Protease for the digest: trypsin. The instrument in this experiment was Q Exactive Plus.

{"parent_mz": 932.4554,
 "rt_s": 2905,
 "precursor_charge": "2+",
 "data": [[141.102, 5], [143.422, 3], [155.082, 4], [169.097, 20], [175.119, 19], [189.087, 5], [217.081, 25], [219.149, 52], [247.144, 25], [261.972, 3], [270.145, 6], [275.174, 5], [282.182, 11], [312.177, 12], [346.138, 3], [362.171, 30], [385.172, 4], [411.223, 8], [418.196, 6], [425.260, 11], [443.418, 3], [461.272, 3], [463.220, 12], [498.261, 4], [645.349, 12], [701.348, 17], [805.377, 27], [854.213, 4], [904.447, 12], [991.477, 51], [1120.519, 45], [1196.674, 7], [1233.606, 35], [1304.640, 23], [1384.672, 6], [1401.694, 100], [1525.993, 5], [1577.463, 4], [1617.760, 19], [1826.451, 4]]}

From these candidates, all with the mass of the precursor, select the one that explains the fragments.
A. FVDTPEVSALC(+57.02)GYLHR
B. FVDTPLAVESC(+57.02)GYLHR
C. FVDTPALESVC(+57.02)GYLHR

Best fit: C
The number of matched b and y ions is 12 for A, 13 for B and 16 for C.

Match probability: 0.99
Fragment assignments:
y1: 175.12
y2: 312.18
y3: 425.26
y5: 645.35
y6: 805.38
y7: 904.45
y8: 991.48
y9: 1120.52
y10: 1233.61
y11: 1304.64
y12: 1401.69
y12++: 701.35
y14: 1617.76
b2: 247.14
b3: 362.17
b4: 463.22
y12-NH3: 1384.67
a2: 219.15
internal-PA-CO: 141.10
internal-PA: 169.10
internal-DT-CO: 189.09
internal-DT: 217.08
internal-TPA: 270.15
internal-PAL: 282.18
internal-DTPA: 385.17
internal-PALE: 411.22